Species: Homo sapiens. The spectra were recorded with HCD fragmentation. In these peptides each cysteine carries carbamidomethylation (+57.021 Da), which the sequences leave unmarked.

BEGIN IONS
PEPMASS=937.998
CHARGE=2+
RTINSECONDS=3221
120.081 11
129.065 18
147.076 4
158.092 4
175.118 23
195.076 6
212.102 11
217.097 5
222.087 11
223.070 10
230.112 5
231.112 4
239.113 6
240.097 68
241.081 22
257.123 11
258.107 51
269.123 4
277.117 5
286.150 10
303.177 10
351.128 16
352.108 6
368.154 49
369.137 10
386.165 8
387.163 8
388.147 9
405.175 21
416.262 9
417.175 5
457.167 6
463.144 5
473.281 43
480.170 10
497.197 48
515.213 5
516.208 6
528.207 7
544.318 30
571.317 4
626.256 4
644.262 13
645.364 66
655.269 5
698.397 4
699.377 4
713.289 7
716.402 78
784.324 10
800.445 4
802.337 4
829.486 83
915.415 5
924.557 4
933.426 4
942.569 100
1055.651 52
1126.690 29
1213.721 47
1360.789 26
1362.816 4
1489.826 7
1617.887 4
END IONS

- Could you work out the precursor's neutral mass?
  1873.981 Da = 2 × (m/z − 1.00728).

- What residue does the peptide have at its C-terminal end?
  R = arginine.

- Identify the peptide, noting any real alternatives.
  EQQEFSAIILATAGLQR - 0.99

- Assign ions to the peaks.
  F immonium 120.08, AG internal 129.07, y1-NH3 158.09, y1 175.12, a2 230.11, b2-H2O 240.10, b2-NH3 241.08, QQ internal 257.12, b2 258.11, EF internal 277.12, y2-NH3 286.15, y2 303.18, b3-H2O 368.15, b3-NH3 369.14, b3 386.17, QEF-H2O internal 387.16, QEF internal 405.18, y3 416.26, y4 473.28, b4-H2O 497.20, b4 515.21, y5 544.32, b5-H2O 644.26, y6 645.36, y7-H2O 698.40, y7-NH3 699.38, y7 716.40, y15-H2O++ 800.45, b7-H2O 802.34, y8 829.49, b8-H2O 915.42, y9-H2O 924.56, b8 933.43, y9 942.57, y10 1055.65, y11 1126.69, y12 1213.72, y13 1360.79, y14 1489.83, y15 1617.89